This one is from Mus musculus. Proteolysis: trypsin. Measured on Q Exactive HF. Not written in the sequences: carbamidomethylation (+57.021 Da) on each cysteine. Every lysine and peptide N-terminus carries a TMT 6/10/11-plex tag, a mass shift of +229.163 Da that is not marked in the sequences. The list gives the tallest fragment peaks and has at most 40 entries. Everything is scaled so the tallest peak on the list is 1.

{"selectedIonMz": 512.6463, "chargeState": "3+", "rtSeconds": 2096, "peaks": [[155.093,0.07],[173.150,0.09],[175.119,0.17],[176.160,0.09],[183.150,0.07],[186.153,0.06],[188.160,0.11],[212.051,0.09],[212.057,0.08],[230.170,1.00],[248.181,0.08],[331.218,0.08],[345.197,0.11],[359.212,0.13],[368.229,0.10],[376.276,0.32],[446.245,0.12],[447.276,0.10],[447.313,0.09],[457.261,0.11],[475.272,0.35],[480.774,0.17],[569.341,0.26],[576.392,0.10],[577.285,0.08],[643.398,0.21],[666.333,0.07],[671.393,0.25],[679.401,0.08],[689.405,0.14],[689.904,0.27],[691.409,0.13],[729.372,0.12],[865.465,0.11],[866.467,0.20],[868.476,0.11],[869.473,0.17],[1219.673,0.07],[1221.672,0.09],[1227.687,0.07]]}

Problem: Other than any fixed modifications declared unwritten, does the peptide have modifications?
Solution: No, none.

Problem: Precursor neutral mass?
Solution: 1534.917 Da, calculated as (m/z − 1.00728) × 3.

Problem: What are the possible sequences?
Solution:
1) EKEDTVK, 0.98

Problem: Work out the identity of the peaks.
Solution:
m/z 230.170: whole tag
m/z 331.218: a1
m/z 359.212: b1
m/z 376.276: y1
m/z 480.774: b4++
m/z 576.392: y3
Probable second peptide in the scan: SGTPVHCPSPIR, 3+, precursor 512.94. Ions: y1 175.119, b3 475.272, y5 569.341, b5 671.393, y6 729.372